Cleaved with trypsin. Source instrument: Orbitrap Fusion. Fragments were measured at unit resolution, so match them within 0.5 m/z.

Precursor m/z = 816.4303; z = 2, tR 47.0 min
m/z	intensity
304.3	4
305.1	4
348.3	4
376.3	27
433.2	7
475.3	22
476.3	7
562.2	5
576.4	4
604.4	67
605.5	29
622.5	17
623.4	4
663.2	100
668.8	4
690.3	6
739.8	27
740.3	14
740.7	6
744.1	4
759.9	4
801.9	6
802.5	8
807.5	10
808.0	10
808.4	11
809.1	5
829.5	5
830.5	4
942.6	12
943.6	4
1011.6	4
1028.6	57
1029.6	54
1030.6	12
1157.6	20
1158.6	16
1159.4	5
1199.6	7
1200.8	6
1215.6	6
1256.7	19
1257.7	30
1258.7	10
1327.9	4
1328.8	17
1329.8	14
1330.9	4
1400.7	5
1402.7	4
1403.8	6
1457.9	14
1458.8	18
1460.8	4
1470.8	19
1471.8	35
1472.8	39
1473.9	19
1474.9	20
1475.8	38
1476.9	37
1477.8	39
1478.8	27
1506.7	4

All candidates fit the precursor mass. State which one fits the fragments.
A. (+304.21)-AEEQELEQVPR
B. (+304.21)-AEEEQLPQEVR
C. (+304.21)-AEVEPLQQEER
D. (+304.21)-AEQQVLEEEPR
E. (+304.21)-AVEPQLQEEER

E, that is, (+304.21)-AVEPQLQEEER.

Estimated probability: 99%
Assigned peaks: y2 (304.3) | a1 (348.3) | b1 (376.3) | y3 (433.2) | b2 (475.3) | b2 iso1 (476.3) | y4 (562.2) | a3 (576.4) | b3 (604.4) | b3 iso1 (605.5) | y5 (690.3) | p-H2O(2+) (807.5) | b5 (829.5) | b6 (942.6) | b6 iso1 (943.6) | y8-NH3 (1011.6) | y8 (1028.6) | y9 (1157.6) | y9 iso1 (1158.6) | b8 (1199.6) | b8 iso1 (1200.8) | y10 (1256.7) | b9 (1328.8) | b9 iso1 (1329.8) | b10 (1457.9)